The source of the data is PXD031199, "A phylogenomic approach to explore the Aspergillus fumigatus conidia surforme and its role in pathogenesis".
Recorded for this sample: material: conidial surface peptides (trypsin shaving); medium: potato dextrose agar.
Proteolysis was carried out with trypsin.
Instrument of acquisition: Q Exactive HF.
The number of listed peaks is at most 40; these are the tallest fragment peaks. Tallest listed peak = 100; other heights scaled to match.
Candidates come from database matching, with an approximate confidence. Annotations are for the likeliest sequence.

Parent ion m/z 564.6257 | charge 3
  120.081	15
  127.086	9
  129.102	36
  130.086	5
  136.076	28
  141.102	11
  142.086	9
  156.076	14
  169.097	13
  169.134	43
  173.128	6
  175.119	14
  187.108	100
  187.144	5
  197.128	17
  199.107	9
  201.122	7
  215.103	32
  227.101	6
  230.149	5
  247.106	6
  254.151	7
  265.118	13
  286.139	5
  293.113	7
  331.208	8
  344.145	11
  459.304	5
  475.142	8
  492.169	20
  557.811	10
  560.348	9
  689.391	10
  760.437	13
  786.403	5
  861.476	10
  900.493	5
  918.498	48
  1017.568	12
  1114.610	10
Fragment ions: 175.119 = y1, 331.208 = y3, 459.304 = y4, 560.348 = y5, 689.391 = y6, 760.437 = y7, 861.476 = y8, 918.498 = y9, 1017.568 = y10, 1114.610 = y11, 557.811 = y11^2, 215.103 = b2, 344.145 = b3, 900.493 = y9-H2O, 187.108 = a2, 141.102 = internal AP-CO, 169.097 = internal AP, 169.134 = internal PV-CO, 197.128 = internal PV, 230.149 = internal TK, 254.151 = internal PVG, 265.118 = internal EY-CO, 293.113 = internal EY, 136.076 = Y immonium
Best match: DVEYAPVGTAETKVGR
Confidence in the match: high, 99%
Molecular formula: C73H118N20O26
Calculated mass: 1690.8526 Da
Mass error: +1.6 ppm
Explained intensity: 73%
Bond coverage: 12 of 15
Observed mass: 1690.855 Da
Specificity: one end was not made by the enzyme